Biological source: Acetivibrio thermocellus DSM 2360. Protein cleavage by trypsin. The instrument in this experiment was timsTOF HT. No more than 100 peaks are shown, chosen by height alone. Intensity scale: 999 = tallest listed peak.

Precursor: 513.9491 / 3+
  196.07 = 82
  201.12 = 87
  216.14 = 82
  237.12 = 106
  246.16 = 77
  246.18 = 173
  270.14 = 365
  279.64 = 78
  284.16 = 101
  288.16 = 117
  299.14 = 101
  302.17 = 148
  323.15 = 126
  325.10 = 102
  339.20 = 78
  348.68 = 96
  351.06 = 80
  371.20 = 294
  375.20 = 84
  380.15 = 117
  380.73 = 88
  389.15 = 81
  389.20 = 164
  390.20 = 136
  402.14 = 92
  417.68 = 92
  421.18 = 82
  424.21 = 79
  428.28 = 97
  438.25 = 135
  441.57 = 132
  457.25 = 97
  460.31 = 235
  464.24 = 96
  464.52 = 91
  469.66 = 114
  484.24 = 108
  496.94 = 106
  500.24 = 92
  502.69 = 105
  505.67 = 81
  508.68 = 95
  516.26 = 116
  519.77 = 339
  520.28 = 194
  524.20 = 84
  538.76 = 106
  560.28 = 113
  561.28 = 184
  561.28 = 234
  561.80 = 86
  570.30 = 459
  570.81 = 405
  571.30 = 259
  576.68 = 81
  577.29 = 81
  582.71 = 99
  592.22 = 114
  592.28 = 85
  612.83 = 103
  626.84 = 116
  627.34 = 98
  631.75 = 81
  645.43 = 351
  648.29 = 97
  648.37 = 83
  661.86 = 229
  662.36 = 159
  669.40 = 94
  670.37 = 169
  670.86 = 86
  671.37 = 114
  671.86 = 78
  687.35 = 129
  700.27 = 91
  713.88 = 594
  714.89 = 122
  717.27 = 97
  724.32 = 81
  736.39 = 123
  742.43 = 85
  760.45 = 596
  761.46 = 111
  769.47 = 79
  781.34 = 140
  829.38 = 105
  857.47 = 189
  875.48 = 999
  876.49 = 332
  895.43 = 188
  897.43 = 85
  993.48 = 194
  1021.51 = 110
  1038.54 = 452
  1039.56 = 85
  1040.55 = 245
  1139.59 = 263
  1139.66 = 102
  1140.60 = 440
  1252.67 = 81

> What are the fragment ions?
246.18	y2 +VK
460.31	y4 +TI
645.43	y6 +GK
760.45	y7 +D
380.73	y7 2+
875.48	y8 +D
438.25	y8 2+
1038.54	y9 +Y
519.77	y9 2+
1139.59	y10 +T
570.30	y10 2+
1252.67	y11 +I
626.84	y11 2+
670.37	y12 2+ +S
713.88	y13 2+ +S
201.12	b2 +IS
288.16	b3 +S
742.43	y7-H2O
857.47	y8-H2O
1021.51	y9-NH3
561.80	y10-NH3 2+
270.14	b3-H2O
389.20	internal SSIT
520.28	y9 2+ M+1
627.34	y11 2+ M+1
761.46	y7 M+1
876.49	y8 M+1

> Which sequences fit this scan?
1. ISSITYDDGKTIVK [99%]